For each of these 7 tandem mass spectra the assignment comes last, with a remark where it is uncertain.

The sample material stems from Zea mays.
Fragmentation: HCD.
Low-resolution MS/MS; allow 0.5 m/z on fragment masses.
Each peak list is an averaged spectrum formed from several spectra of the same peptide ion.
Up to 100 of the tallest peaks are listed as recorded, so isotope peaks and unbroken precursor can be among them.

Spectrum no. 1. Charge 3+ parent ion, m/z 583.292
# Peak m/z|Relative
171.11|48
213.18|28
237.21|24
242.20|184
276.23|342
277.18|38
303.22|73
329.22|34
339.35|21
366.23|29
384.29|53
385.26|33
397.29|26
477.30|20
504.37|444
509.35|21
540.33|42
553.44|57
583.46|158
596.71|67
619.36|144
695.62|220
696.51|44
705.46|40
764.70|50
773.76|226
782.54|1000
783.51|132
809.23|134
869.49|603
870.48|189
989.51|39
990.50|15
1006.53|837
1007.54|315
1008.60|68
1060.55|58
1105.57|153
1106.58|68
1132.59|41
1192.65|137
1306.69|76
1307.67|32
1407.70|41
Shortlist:
* LAGVTNSVHSYDVETR (0.99)
Intensity explained: 82%
Cleavages seen: 10 of 15
Residues the ladder does not order: L1-G3, S10-Y11, V13-E14, T15-R16
Identified fragments: 276.23 -> y2; 504.37 -> y4; 619.36 -> y5; 869.49 -> y7; 1006.53 -> y8; 1105.57 -> y9; 553.44 -> y9++; 1192.65 -> y10; 1306.69 -> y11; 1407.70 -> y12; 242.20 -> b3; 989.51 -> y8-NH3; 695.62 -> y12-H2O++; 809.23 -> y15-H2O++; 773.76 -> y14-H2O++ or y14-NH3++; 782.54 -> y14++ or y6; 870.48 -> y7 13C; 990.50 -> y8-NH3 13C; 1007.54 -> y8 13C; 1106.58 -> y9 13C; 1307.67 -> y11 13C

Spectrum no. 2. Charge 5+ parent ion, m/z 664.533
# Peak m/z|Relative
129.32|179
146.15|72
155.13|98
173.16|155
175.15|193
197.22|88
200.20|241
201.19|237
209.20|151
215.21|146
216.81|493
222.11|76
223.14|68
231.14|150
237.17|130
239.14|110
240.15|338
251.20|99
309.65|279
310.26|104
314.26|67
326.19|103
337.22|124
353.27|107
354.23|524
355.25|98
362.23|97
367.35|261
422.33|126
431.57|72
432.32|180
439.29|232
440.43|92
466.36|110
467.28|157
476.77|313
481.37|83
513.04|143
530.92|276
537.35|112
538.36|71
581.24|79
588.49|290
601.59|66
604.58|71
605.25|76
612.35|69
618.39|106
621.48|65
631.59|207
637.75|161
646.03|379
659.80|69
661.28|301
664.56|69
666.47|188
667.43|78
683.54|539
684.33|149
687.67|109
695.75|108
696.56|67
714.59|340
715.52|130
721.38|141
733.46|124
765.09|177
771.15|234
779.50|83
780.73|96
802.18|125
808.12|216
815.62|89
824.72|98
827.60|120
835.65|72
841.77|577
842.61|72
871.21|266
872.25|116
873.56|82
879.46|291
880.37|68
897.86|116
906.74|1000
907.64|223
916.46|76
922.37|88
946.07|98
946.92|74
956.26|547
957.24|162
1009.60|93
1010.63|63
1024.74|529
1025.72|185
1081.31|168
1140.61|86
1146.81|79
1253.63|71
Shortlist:
* QQNIAEITEMIHVASLLHDDVLDDADTRR (0.99)
Intensity explained: 53%
Cleavages seen: 19 of 28
Residues the ladder does not order: Q1-A5, T8-E9, L22-D23, A25-D26, T27-R28
Identified fragments: 175.15 -> y1; 432.32 -> y3; 216.81 -> y3++; 618.39 -> y5; 733.46 -> y6; 367.35 -> y6++; 481.37 -> y8++; 530.92 -> y9++; 588.49 -> y10++; 646.03 -> y11++; 714.59 -> y12++; 827.60 -> y14++; 871.21 -> y15++; 581.24 -> y15+++; 906.74 -> y16++; 956.26 -> y17++; 1024.74 -> y18++; 683.54 -> y18+++; 1081.31 -> y19++; 721.38 -> y19+++; 1146.81 -> y20++; 841.77 -> y22+++; 879.46 -> y23+++; 922.37 -> y24+++; 314.26 -> y2-NH3; 239.14 -> b2-H2O; 240.15 -> b2-NH3; 354.23 -> b3-NH3; 467.28 -> b4-NH3; 537.35 -> b5-H2O; 779.50 -> b7-H2O; 1140.61 -> b10-H2O; 1253.63 -> b11-H2O; 661.28 -> precursor-H2O^5; 355.25 -> b3-NH3 13C

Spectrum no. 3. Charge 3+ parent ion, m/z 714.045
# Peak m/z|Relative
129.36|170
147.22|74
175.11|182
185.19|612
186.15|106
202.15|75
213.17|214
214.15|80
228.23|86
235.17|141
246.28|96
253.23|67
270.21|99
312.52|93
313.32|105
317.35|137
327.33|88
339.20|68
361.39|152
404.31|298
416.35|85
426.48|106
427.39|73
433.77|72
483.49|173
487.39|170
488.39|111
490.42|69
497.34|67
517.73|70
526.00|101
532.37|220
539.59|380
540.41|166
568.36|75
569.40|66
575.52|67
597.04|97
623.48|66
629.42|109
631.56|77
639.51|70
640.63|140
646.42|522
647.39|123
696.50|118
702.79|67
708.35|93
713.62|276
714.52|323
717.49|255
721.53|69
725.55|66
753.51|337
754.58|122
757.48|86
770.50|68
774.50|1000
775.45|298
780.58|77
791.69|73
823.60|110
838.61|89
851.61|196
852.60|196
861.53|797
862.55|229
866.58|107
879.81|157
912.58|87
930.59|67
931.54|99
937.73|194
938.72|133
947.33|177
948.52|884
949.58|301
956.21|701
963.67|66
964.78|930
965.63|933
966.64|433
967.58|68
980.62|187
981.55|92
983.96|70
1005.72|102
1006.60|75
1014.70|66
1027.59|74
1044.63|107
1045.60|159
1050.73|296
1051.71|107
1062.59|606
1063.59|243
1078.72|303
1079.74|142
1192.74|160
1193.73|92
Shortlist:
* LVGIRPGSANLNSSGANQSAAR (0.99)
Intensity explained: 63%
Cleavages seen: 16 of 21
Residues the ladder does not order: L1-V2, G3-I4, R5-S8
Identified fragments: 175.11 -> y1; 246.28 -> y2; 317.35 -> y3; 404.31 -> y4; 532.37 -> y5; 646.42 -> y6; 717.49 -> y7; 774.50 -> y8; 861.53 -> y9; 948.52 -> y10; 1062.59 -> y11; 879.81 -> y18++; 964.78 -> y20++; 213.17 -> b2; 780.58 -> b8; 851.61 -> b9; 426.48 -> b9++; 965.63 -> b10; 483.49 -> b10++; 1078.72 -> b11; 1192.74 -> b12; 597.04 -> b12++; 640.63 -> b13++; 912.58 -> b19++; 228.23 -> y2-H2O; 629.42 -> y6-NH3; 757.48 -> y8-NH3; 930.59 -> y10-H2O; 931.54 -> y10-NH3; 631.56 -> b13-H2O++; 185.19 -> a2; 823.60 -> a9; 270.21 -> b3 or b5++; 539.59 -> b5 or b11++; 708.35 -> precursor-H2O+++; 647.39 -> y6 13C; 775.45 -> y8 13C; 862.55 -> y9 13C; 949.58 -> y10 13C; 966.64 -> b10 13C; 1063.59 -> y11 13C; 1079.74 -> b11 13C; 1193.73 -> b12 13C

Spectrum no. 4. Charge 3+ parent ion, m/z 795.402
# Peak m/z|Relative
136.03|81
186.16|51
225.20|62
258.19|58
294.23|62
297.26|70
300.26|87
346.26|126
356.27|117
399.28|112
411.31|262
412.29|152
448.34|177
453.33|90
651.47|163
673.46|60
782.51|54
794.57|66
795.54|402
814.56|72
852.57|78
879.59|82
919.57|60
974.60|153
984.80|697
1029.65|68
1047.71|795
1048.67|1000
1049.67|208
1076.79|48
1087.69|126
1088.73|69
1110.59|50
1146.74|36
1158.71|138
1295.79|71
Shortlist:
* MLTAPNAEFNHAIDLGQITAEK (0.90)
Intensity explained: 30%
Cleavages seen: 7 of 21
Residues the ladder does not order: M1-T3, P5-N10, D14-I18, T19-K22
Identified fragments: 448.34 -> y4; 974.60 -> y9; 1087.69 -> y10; 1158.71 -> y11; 1295.79 -> y12; 984.80 -> y18++; 346.26 -> b3; 258.19 -> y2-H2O; 399.28 -> b4-H2O; 1110.59 -> b21-H2O++; 1088.73 -> y10 13C

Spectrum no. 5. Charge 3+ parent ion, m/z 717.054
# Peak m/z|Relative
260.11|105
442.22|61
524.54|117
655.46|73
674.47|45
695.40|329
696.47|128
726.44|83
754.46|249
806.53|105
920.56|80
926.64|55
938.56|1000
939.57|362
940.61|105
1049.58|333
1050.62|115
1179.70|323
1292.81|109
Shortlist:
* LSVLMQNAILQPSPEHFPK (0.60)
* something else (0.40)
Identified fragments: 754.46 -> y6; 938.56 -> y8; 1179.70 -> y10; 1292.81 -> y11; 920.56 -> y8-H2O; 1049.58 -> y9-NH3; 939.57 -> y8 13C; 1050.62 -> y9-NH3 13C

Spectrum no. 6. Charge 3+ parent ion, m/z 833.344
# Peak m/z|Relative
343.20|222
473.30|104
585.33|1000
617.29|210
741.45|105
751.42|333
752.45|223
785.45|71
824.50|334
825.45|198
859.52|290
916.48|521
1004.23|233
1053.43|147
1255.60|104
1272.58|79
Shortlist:
* RADELPS(ph)M(ox)PDSDNDEIDAFHK (0.55)
* RADELPSM(ox)PDS(ph)DNDEIDAFHK (0.35)
The site of the modification is ambiguous.
Identified fragments, taking the likeliest candidate: 617.29 -> y5; 859.52 -> y7; 343.20 -> b3; 585.33 -> b5; 1272.58 -> y11-H2O; 751.42 -> b7-H3PO4

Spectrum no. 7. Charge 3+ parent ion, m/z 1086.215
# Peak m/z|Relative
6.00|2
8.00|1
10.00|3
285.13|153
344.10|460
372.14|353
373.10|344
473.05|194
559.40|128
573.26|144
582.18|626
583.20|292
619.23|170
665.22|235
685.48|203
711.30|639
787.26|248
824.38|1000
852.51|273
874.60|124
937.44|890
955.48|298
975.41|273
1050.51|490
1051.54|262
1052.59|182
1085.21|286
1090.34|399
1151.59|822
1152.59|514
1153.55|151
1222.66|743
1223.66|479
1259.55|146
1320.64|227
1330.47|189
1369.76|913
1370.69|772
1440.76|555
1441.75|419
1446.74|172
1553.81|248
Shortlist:
* QM(ox)IETGEGIDWAVGEALAFATLIIEGNHVR (0.98)
Intensity explained: 82%
Cleavages seen: 15 of 29
Residues the ladder does not order: Q1-T5, G6-I9, W11-A12, G14-A16, G26-R30
Identified fragments: 582.18 -> y5; 711.30 -> y6; 824.38 -> y7; 937.44 -> y8; 1050.51 -> y9; 1151.59 -> y10; 1222.66 -> y11; 1369.76 -> y12; 685.48 -> y12++; 1440.76 -> y13; 1553.81 -> y14; 955.48 -> y18++; 619.23 -> b5; 975.41 -> b9; 1090.34 -> b10; 1446.74 -> b13; 852.51 -> b16++; 372.14 -> b3-NH3; 787.26 -> b7-H2O; 1259.55 -> b11-NH3; 1330.47 -> b12-NH3; 583.20 -> y5 13C; 1051.54 -> y9 13C; 1152.59 -> y10 13C; 1223.66 -> y11 13C; 1370.69 -> y12 13C; 1441.75 -> y13 13C